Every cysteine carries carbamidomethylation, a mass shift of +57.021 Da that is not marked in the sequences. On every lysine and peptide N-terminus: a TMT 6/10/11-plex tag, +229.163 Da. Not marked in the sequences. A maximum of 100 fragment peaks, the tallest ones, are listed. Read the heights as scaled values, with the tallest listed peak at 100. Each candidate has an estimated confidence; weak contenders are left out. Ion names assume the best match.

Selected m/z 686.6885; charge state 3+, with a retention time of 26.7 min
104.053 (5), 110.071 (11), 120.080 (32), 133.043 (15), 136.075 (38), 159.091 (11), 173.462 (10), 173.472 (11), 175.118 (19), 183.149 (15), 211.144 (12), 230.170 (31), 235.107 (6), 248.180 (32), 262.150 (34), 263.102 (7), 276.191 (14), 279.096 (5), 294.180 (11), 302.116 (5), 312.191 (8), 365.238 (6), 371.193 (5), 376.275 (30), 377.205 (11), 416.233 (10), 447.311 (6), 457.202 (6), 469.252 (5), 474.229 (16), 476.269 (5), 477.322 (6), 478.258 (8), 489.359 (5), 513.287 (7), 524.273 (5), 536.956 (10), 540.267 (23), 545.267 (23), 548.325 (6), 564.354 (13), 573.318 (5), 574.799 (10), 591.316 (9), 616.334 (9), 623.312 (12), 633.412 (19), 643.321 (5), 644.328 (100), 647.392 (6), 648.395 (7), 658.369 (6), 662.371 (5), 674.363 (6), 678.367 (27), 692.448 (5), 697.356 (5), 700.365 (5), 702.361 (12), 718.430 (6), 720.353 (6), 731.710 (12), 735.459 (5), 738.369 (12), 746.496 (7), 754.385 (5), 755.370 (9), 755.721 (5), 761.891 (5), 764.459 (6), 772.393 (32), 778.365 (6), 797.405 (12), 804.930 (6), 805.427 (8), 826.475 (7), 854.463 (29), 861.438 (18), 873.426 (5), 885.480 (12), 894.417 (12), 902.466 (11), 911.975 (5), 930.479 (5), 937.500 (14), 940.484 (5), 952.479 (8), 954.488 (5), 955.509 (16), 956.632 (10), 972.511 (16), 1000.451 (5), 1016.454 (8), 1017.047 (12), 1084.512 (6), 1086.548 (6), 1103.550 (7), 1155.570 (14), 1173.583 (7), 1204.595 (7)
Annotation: 175.118 [y1 +R]; 262.150 [y2 +S]; 474.229 [y4 +PD]; 545.267 [y5 +A]; 772.393 [y7 +QV]; 885.480 [y8 +I]; 972.511 [y9 +S]; 1103.550 [y10 +M]; 1204.595 [y11 +T]; 416.233 [b2 +GE]; 513.287 [b3 +P]; 644.328 [b4 +M]; 854.463 [b6 +PL]; 955.509 [b7 +T]; 1086.548 [b8 +M]; 1173.583 [b9 +S]; 457.202 [y4-NH3]; 754.385 [y7-H2O]; 755.370 [y7-NH3]; 937.500 [b7-H2O]; 1155.570 [b9-H2O]; 616.334 [a4]; 294.180 [internal-PLT-H2O]; 312.191 [internal-PLT]; 104.053 [immonium M]; 230.170 [tag ion]
Sequence: GEPMPLTMSIQVAPDSR
Match probability: 0.99
PTMs: only the fixed ones
Theoretical neutral mass: 2057.0488 Da
Error: -2.5 ppm
Share of listed intensity explained: 38%
Backbone bonds with an ion: 12 of 16
Source protein: THO complex subunit 2 (CTHT_0037990, G0S891)
Location: 2313-2329
Species: Chaetomium thermophilum

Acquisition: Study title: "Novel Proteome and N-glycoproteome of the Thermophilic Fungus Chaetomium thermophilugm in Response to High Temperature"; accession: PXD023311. Derived from Thermochaetoides thermophila. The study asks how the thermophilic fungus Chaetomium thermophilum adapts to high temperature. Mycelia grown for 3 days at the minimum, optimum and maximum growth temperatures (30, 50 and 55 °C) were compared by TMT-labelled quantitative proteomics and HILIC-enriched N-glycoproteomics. Sample details: strain: CGMCC 3.17990; material: mycelium; medium: CCM medium; time: 3 days growth; temperature: 30, 50 and 55 °C mixed in one TMT set; fraction: 3. Proteolytic enzyme: trypsin. Instrument: Q Exactive Plus, HCD.